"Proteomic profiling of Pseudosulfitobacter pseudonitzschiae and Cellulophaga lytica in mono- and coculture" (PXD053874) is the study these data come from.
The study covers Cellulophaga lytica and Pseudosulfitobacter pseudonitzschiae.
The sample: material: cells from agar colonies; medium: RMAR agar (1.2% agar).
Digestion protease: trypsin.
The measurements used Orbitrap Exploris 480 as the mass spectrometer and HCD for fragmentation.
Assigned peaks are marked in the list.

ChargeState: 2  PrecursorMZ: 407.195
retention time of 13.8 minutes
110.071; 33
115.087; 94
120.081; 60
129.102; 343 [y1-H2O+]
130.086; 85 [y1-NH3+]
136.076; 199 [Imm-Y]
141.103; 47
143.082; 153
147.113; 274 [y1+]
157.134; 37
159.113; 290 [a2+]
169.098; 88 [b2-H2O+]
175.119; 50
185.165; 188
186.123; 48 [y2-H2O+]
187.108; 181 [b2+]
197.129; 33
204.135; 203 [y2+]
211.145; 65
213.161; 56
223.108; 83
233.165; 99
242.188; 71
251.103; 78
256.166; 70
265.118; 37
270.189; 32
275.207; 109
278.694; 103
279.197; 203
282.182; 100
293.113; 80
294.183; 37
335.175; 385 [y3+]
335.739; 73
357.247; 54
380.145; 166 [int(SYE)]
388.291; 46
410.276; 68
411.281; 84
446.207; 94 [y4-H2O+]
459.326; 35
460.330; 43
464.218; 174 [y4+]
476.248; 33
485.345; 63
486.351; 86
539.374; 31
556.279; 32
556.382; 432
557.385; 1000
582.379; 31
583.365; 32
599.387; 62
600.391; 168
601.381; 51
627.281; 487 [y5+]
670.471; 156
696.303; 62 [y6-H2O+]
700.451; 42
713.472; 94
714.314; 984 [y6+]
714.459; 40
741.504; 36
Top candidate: VSYEMGK
Match probability: 99%
Mods: none; Chemical formula: C35H56N8O12S; Calculated mass: 812.3738 Da; Explained intensity: 46%; Bond coverage: 6 of 6; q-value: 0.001; Source protein: aldehyde dehydrogenase (NAD(+)) (Celly_1128, F0RFK8); Species: Cellulophaga lytica; Neutral mass: 812.375 Da; Peptide ends: one end was not made by the enzyme